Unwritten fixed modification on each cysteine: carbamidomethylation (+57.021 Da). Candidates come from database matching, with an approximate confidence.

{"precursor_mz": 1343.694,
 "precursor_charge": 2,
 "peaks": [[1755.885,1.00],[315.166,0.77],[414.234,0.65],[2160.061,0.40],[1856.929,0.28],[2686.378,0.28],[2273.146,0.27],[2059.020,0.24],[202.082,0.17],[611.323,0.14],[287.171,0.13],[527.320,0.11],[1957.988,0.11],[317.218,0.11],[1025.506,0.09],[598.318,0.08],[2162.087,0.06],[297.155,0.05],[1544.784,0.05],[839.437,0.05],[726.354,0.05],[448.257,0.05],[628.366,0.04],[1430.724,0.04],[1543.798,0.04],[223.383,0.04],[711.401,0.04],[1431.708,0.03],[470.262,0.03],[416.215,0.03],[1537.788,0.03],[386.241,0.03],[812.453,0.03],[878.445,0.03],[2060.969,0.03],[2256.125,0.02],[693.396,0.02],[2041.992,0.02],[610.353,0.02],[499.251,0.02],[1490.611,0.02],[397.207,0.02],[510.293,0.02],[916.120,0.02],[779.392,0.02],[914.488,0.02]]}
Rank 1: NSLVITTTTPDIYNKWLDYMGIK
Probability: 0.99
Could also be: -
Mods: none | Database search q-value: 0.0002 | Organism: Nitrososphaera viennensis | Neutral mass: 2685.373 Da | Stretches of unproven order: N1-S2, P10-D11, Y13-K15, G21-K23
Peak annotations: 202.082 b2, 287.171 a3, 297.155 b3-H2O, 315.166 b3, 317.218 y3, 386.241 a4, 397.207 b4-NH3, 414.234 b4, 448.257 y4, 510.293 b5-NH3, 527.320 b5, 610.353 b6-H2O, 611.323 y5, 628.366 b6, 711.401 b7-H2O, 726.354 y6, 812.453 b8-H2O, 839.437 y7, 878.445 y14++, 914.488 b9-NH3, 1025.506 y8, 1430.724 y11, 1543.798 y12, 1755.885 y14, 1856.929 y15, 1957.988 y16, 2041.992 y17-NH3, 2059.020 y17, 2160.061 y18, 2256.125 y19-NH3, 2273.146 y19, 2686.378 p

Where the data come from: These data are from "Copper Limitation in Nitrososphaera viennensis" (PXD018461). Derived from Nitrososphaera viennensis EN76. Sample details: strain: EN76; material: cells; treatment: copper limitation (TETA chelator); time: 13 days; extract: TRIzol protein extract. The peptides come from proteins digested with trypsin. MS instrument: Q Exactive Plus. Multiply charged fragments may be listed at their singly charged m/z, since the data were charge-deconvoluted.